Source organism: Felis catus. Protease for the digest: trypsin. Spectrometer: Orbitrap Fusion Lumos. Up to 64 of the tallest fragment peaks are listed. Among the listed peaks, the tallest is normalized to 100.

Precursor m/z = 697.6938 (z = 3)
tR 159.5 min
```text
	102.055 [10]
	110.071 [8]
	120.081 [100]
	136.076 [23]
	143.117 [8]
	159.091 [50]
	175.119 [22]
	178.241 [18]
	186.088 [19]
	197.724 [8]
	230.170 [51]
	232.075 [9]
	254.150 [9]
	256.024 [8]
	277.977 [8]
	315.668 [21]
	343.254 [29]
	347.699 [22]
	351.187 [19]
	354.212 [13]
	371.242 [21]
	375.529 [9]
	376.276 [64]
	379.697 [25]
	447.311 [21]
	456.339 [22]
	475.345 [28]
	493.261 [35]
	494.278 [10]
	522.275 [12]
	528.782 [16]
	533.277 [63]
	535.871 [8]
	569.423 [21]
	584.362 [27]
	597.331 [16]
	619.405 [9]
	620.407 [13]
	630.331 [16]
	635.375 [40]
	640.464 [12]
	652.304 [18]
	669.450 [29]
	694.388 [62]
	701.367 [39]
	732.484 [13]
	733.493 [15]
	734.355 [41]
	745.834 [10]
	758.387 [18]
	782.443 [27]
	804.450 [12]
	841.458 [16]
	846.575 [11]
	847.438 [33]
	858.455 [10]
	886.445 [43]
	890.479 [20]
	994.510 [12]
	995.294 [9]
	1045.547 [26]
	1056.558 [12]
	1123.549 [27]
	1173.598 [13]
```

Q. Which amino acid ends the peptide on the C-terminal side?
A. That is lysine (K).

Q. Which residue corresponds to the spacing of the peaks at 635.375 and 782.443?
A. A gap of 147.068 fits phenylalanine (F), residue mass 147.068.

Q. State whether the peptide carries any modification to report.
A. Yes. To report: a TMT 6/10/11-plex tag on the N-terminus, carbamidomethylation on C10 and a TMT 6/10/11-plex tag on K12.

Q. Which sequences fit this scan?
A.
  (+229.16)-EYPDLFEWFC(+57.02)VK(+229.16) - 0.99

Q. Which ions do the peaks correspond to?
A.
mz,ion
102.055,imm(E)
120.081,imm(F)
136.076,imm(Y)
159.091,imm(W)
230.170,cleaved tag
376.276,y1+
475.345,y2+
494.278,a2+
522.275,b2+
635.375,y3+
734.355,b4+
782.443,y4+
847.438,b5+
994.510,b6+
1123.549,b7+

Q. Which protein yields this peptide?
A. protein disulfide-isomerase (CRELD2, A0ABI7YK38), residues 110 to 121.

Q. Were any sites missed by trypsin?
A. Count: 0.

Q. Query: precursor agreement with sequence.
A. The error is +0.3 ppm relative to the theoretical m/z of 697.6936.